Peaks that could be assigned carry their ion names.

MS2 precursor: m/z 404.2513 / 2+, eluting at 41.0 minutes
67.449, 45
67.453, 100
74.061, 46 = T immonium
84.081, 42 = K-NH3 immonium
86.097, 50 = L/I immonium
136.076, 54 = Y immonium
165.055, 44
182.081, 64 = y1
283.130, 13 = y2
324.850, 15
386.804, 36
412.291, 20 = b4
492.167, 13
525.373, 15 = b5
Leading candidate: KGLLLTY - 98%
Mods: none; Elemental formula: C39H66N8O10; Calculated mass: 806.4902 Da; Error: -2.7 ppm; Share of listed intensity explained: 55%; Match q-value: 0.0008; Protein: Probable ATP-dependent RNA helicase DHR1 (ECM16, Q04217); Position in protein: 1184-1190; Species: Saccharomyces cerevisiae; Precursor neutral mass: 806.488 Da; Peptide ends: one end was not made by the enzyme; Residues whose order the peaks leave open: K1-L4

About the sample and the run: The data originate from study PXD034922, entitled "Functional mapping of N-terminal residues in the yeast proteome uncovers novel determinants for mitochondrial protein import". The biological source of the sample is Saccharomyces cerevisiae. The study tests whether N-terminal acetyltransferases NatA, NatB and NatC bind translating ribosomes that make specific sets of proteins, especially mitochondrial precursors for NatC. Protein A-tagged catalytic subunits (Ard1p, Nat3p, Mak3p) were immunoprecipitated by selective translating ribosome affinity purification, with an untagged strain as control. Co-purified proteins were identified by label-free LC-MS/MS in two independent experiments. Sample details: strain: BY4741; material: cells; genotype: MAK3-protein A tagged; treatment: bait Mak3p (NatC); extract: IgG affinity purification of translating ribosomes (sel-TRAP). Digested with trypsin. The mass spectrometer used was Q Exactive, with HCD as the fragmentation method.